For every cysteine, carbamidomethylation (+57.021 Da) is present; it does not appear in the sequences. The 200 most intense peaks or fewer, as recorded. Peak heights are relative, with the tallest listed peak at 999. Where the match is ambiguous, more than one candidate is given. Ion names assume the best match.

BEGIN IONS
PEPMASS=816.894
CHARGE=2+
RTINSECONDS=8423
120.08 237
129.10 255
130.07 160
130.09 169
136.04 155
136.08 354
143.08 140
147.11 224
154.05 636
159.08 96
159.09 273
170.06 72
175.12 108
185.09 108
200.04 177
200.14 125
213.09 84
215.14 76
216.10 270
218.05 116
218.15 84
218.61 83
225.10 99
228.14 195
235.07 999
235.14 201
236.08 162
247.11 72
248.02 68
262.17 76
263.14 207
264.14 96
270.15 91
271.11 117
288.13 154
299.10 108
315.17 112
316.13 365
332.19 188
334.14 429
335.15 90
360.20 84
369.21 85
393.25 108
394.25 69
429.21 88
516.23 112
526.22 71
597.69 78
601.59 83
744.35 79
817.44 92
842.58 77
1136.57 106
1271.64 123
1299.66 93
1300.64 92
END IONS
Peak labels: 120.08 = imm. F, 129.10 = y1-H2O+, 130.09 = y1-NH3+, 136.08 = imm. Y, 147.11 = y1+, 235.07 = b2+, 236.08 = b2+ isotope, 270.15 = b3-CH4SO+, 316.13 = b3-H2O+, 334.14 = b3+, 335.15 = b3+ isotope, 393.25 = y3+
Likeliest peptide: SM[Oxidation]VYLDGTELDFVK
Reliability: good
Chemical formula: C73H113N15O25S
Monoisotopic mass: 1631.7753 Da
Intensity explained: 38%
Backbone bonds with an ion: 4 of 13
Source protein: Iron-binding protein IscA (iscA, B4EZU6)
Protein positions: 68-81
Taxon: Proteus mirabilis
Residues whose order the peaks leave open: S1-M2, Y4-D11, F12-V13

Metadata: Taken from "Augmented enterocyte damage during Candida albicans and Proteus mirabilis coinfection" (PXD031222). The study's record names Candida albicans and Proteus mirabilis HI4320. Recorded for this sample: strain: HI4320; medium: KBM cell culture medium; treatment: none (unconditioned medium); time: 5 h. The sample was digested using trypsin. The mass spectrometer was Q Exactive HF.